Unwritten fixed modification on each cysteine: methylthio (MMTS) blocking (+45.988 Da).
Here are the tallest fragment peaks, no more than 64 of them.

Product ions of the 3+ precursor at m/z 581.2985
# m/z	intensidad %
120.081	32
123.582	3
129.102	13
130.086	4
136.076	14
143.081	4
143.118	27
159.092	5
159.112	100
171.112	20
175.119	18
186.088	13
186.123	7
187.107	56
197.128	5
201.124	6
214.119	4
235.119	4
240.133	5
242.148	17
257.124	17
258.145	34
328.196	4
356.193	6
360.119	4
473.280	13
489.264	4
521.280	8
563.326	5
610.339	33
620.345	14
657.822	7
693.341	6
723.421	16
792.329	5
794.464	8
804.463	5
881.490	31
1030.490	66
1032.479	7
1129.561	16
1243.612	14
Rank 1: SVAVAANVCSALHNALR
ID confidence: 99%
Mods: only the fixed ones
Formula: C72H124N24O22S2
Error: -1.5 ppm
Explained intensity: 79%
Backbone bonds with an ion: 13 of 16
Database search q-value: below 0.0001
Protein's organism: Saccharomyces cerevisiae
Precursor neutral mass: 1740.874 Da
Fragment assignments: y1 = 175.119 | y4 = 473.280 | y5 = 610.339 | y6 = 723.421 | y7 = 794.464 | y8 = 881.490 | y9 = 1030.490 | y10 = 1129.561 | y11 = 1243.612 | y12^2 = 657.822 | y13^2 = 693.341 | b2 = 187.107 | b3 = 258.145 | b3-H2O = 240.133 | a2 = 159.112 | internal AA = 143.081 | internal VA-CO = 143.118 | internal VA = 171.112 | internal AN = 186.088 | internal NV-CO = 186.123 | internal NV = 214.119 | internal AVA = 242.148 | internal AAN = 257.124 | internal VAAN = 356.193

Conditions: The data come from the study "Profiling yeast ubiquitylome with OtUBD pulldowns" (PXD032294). The sample under study is from Saccharomyces cerevisiae. Proteolytic enzyme: trypsin. The instrument used was Q Exactive.